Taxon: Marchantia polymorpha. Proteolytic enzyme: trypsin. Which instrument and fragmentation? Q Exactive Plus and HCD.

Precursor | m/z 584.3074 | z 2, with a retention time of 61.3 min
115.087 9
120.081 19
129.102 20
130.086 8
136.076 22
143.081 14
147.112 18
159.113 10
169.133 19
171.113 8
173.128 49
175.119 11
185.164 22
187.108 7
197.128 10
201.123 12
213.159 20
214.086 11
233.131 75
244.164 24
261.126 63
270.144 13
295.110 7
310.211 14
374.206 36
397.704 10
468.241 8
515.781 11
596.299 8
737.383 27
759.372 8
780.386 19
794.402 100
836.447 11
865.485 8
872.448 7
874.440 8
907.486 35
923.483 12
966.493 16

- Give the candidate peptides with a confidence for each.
  M(ox)ILPTGASSFK
Conf.: very strong, 99%

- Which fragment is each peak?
  y8 at 794.40, a2 at 233.13, b2 at 261.13, b3 at 374.21, y9 at 907.49, y1-H2O at 129.10, F immonium at 120.08, y1 at 147.11, b3-CH4SO at 310.21, y5²⁺ at 270.14, b2-CH4SO at 197.13, y8²⁺ at 397.70, y1-NH3 at 130.09, y4 at 468.24, y6 at 596.30

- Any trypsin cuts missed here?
  The peptide contains none.

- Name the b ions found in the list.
  b2 and b3.

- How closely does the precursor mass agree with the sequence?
  Referenced to the computed m/z of 584.3075, the error is -0.3 ppm.

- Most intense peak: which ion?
  Peak m/z 794.402 -> y8: the last 8 residues (PTGASSFK), charge 1+.